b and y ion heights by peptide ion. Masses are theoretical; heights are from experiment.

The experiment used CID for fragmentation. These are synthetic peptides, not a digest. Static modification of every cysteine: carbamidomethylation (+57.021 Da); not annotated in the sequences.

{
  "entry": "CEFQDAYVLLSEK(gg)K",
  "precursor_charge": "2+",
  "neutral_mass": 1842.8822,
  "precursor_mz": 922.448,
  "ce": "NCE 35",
  "masses": [290.081, 389.251, 437.149, 518.293, 547.316, 565.208, 605.325, 640.348, 680.234, 704.378, 718.409, 751.272, 777.912, 831.493, 842.433, 849.396, 914.335, 930.562, 1013.403, 1093.625, 1126.487, 1164.662, 1239.571, 1279.689, 1326.604, 1407.748, 1455.646, 1554.816, 1697.784],
  "heights": [7, 26, 21, 12, 3, 10, 84, 2, 17, 3, 63, 11, 24, 100, 4, 7, 15, 38, 24, 58, 20, 41, 25, 41, 4, 19, 2, 14, 4],
  "label": ["b2", "y2", "b3", "y3", "y8++", "b4", "y4", "y10++", "b5", "y11++", "y5", "b6", "y12++", "y6", "y13++", "b13++", "b7", "y7", "b8", "y8", "b9", "y9", "b10", "y10", "b11", "y11", "b12", "y12", "b13"]
}

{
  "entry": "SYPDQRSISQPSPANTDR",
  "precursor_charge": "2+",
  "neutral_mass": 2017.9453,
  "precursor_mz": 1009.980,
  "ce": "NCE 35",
  "masses": [505.237, 673.326, 714.863, 747.342, 760.358, 778.892, 834.374, 836.406, 857.411, 884.932, 947.458, 966.464, 985.470, 1034.490, 1072.502, 1162.549, 1185.586, 1272.618, 1346.634, 1514.723, 1628.766, 1844.841],
  "heights": [1, 4, 1, 3, 4, 100, 2, 2, 16, 12, 4, 4, 4, 2, 6, 8, 3, 9, 4, 2, 2, 28],
  "label": ["y4", "y6", "y13++", "b6", "y7", "y14++", "b7", "y15++", "y8", "y16++", "b8", "y17++", "y9", "b9", "y10", "b10", "y11", "y12", "b12", "b14", "b15", "b17"]
}

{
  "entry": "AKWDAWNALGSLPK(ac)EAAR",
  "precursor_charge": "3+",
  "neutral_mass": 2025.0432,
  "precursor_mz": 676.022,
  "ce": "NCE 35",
  "masses": [246.156, 317.193, 357.201, 413.743, 446.236, 457.259, 472.225, 485.769, 501.246, 528.767, 542.311, 557.277, 572.283, 577.830, 600.793, 616.341, 634.852, 657.336, 705.862, 713.394, 727.891, 758.362, 826.478, 855.436, 872.405, 890.954, 913.510, 926.473, 943.442, 970.532, 1056.526, 1083.616, 1113.548, 1200.580, 1313.664],
  "heights": [2, 1, 20, 7, 3, 5, 4, 5, 2, 6, 3, 6, 2, 2, 7, 4, 13, 53, 2, 100, 2, 5, 5, 4, 3, 7, 6, 6, 3, 10, 4, 2, 2, 4, 7],
  "label": ["y2", "y3", "y6++", "y7++", "y4", "y8++", "b8++", "y9++", "b4", "b9++", "y10++", "b10++", "b5", "y11++", "b11++", "y5", "y12++", "b12++", "b13++", "y6", "y13++", "b6", "y7", "b15++", "b7", "b16++", "y8", "b17++", "b8", "y9", "b9", "y10", "b10", "b11", "b12"]
}

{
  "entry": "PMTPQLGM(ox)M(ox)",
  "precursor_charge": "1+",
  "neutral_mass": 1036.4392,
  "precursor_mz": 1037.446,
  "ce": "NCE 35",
  "masses": [370.110, 483.194, 555.260, 611.253, 668.344, 708.305, 725.365, 809.353, 872.400, 940.394],
  "heights": [1, 7, 8, 2, 21, 100, 5, 30, 28, 1],
  "label": ["y3", "y4", "b5", "y5", "b6", "y6", "b7", "y7", "b8", "y8"]
}

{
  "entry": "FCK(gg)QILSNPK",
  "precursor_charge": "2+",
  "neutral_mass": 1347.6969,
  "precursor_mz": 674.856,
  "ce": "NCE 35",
  "masses": [244.166, 279.666, 308.106, 336.208, 358.208, 400.237, 445.241, 452.739, 496.255, 521.306, 550.244, 553.277, 558.325, 601.322, 791.387, 799.467, 904.471, 991.503, 1041.605, 1105.546, 1201.636, 1202.599],
  "heights": [42, 4, 24, 1, 32, 2, 78, 2, 2, 45, 41, 38, 100, 57, 43, 87, 50, 22, 77, 47, 2, 2],
  "label": ["y2", "y5++", "b2", "y6++", "y3", "y7++", "y4", "b6++", "b7++", "y8++", "b3", "b8++", "y5", "y9++", "b5", "y7", "b6", "b7", "y8", "b8", "y9", "b9"]
}

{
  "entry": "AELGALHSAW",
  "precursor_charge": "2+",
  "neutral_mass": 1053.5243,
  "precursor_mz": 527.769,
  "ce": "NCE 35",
  "masses": [201.087, 205.097, 276.134, 314.171, 342.677, 363.166, 371.193, 425.725, 427.730, 442.230, 492.251, 500.225, 555.314, 613.309, 684.346, 692.373, 741.368, 779.405, 850.442, 854.452],
  "heights": [36, 41, 3, 15, 1, 4, 5, 6, 84, 12, 4, 17, 7, 24, 11, 10, 66, 4, 100, 66],
  "label": ["b2", "y1", "y2", "b3", "y6++", "y3", "b4", "b9++", "y8++", "b5", "y9++", "y4", "b6", "y5", "y6", "b7", "y7", "b8", "b9", "y8"]
}